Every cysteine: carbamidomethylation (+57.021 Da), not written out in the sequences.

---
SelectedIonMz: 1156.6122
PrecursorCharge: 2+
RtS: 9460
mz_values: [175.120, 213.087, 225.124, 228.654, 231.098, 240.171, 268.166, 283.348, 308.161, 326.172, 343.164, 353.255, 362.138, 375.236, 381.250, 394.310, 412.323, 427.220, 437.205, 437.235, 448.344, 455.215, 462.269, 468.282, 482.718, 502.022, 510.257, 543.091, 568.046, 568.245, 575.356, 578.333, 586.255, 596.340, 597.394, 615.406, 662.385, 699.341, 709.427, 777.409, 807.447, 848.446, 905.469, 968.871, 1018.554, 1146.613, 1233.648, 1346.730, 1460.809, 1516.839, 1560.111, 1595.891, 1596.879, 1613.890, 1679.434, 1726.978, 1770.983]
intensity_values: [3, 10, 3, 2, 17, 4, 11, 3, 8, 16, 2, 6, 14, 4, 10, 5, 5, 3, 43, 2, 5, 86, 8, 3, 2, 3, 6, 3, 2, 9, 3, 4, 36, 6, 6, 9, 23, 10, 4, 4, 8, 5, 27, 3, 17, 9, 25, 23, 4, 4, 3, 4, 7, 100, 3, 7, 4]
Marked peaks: y1 (175.120), y3 (375.236), y4 (462.269), y5 (575.356), y6 (662.385), y7 (777.409), y8 (848.446), y9 (905.469), y10 (1018.554), y11 (1146.613), y12 (1233.648), y13 (1346.730), y15 (1516.839), y16 (1613.890), y16++ (807.447), y17 (1726.978), b2 (225.124), b3 (326.172), b4 (455.215), b5 (586.255), b6 (699.341), y16-H2O (1595.891), b3-H2O (308.161), b4-H2O (437.205), b5-H2O (568.245), a4 (427.220), internal TE-H2O (213.087), internal TE (231.098), internal LPG (268.166), internal TEM (362.138), internal LPGI (381.250), internal PGILS (468.282), internal PGILSQ (596.340)
Candidate peptides:
1) [Gln->pyro-Glu]-QLTEMLPGILSQLGADSLSSLR (0.99)
PTMs: cyclisation to pyroglutamate on the N-terminus | Error: +0.2 ppm | Explained intensity: 85% | Stretches of unproven order: Q1-L2, G8-I9, S20-L21

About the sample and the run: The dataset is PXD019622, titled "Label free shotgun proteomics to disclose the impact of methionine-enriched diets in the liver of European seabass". The analysed material came from Dicentrarchus labrax. The sample: material: liver; time: 85 days of feeding. Proteins were subjected to digestion with trypsin. For these measurements the instrument was Q Exactive.